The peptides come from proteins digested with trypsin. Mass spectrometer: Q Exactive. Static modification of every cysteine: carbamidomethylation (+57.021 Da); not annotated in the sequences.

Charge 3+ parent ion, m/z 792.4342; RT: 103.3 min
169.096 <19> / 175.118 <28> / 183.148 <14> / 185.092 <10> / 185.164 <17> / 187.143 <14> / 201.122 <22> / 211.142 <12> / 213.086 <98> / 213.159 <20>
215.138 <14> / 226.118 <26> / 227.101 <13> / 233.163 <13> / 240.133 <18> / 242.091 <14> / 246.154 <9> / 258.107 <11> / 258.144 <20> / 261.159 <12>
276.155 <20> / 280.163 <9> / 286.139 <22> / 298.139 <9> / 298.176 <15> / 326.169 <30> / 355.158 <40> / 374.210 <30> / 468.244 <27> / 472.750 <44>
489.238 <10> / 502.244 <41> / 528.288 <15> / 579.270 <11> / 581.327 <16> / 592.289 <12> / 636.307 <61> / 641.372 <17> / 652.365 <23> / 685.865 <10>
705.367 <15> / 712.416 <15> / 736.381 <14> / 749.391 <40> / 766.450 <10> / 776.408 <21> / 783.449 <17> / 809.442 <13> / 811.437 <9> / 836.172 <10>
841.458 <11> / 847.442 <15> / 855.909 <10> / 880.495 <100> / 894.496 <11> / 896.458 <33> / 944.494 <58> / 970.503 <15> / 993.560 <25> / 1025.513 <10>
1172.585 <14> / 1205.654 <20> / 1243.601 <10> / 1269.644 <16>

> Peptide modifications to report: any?
Yes, as follows: oxidation on M18.

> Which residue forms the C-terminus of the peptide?
Arginine (R).

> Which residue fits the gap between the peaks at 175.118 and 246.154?
Between the peaks lies a gap of 71.036, matching alanine (A), for which the residue mass is 71.037.

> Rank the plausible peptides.
#1 VLEPQELLALPDLPAALM(+15.99)QAAR	near certain, 99%

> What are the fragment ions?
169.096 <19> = ? / 175.118 <28> = y1 / 183.148 <14> = ? / 185.092 <10> = ? / 185.164 <17> = a2 / 187.143 <14> = ? / 201.122 <22> = ? / 211.142 <12> = ? / 213.086 <98> = ? / 213.159 <20> = b2
215.138 <14> = ? / 226.118 <26> = ? / 227.101 <13> = ? / 233.163 <13> = ? / 240.133 <18> = internal PAA / 242.091 <14> = ? / 246.154 <9> = y2 / 258.107 <11> = ? / 258.144 <20> = ? / 261.159 <12> = ?
276.155 <20> = ? / 280.163 <9> = ? / 286.139 <22> = ? / 298.139 <9> = ? / 298.176 <15> = ? / 326.169 <30> = internal LPD / 355.158 <40> = internal EPQ / 374.210 <30> = ? / 468.244 <27> = internal LEPQ / 472.750 <44> = y9^2
489.238 <10> = ? / 502.244 <41> = ? / 528.288 <15> = y5-CH4SO / 579.270 <11> = ? / 581.327 <16> = internal PQELL / 592.289 <12> = y5 / 636.307 <61> = ? / 641.372 <17> = y6-CH4SO / 652.365 <23> = internal PQELLA / 685.865 <10> = ?
705.367 <15> = y6 / 712.416 <15> = ? / 736.381 <14> = ? / 749.391 <40> = ? / 766.450 <10> = ? / 776.408 <21> = y7 / 783.449 <17> = y8-CH4SO / 809.442 <13> = b7 / 811.437 <9> = ? / 836.172 <10> = ?
841.458 <11> = ? / 847.442 <15> = y8 / 855.909 <10> = ? / 880.495 <100> = y9-CH4SO / 894.496 <11> = ? / 896.458 <33> = ? / 944.494 <58> = y9 / 970.503 <15> = ? / 993.560 <25> = b9 / 1025.513 <10> = ?
1172.585 <14> = ? / 1205.654 <20> = y12-CH4SO / 1243.601 <10> = ? / 1269.644 <16> = y12

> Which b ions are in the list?
b2, b7 and b9.

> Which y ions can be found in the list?
y1, y2, y5, y6, y7, y8, y9 and y12.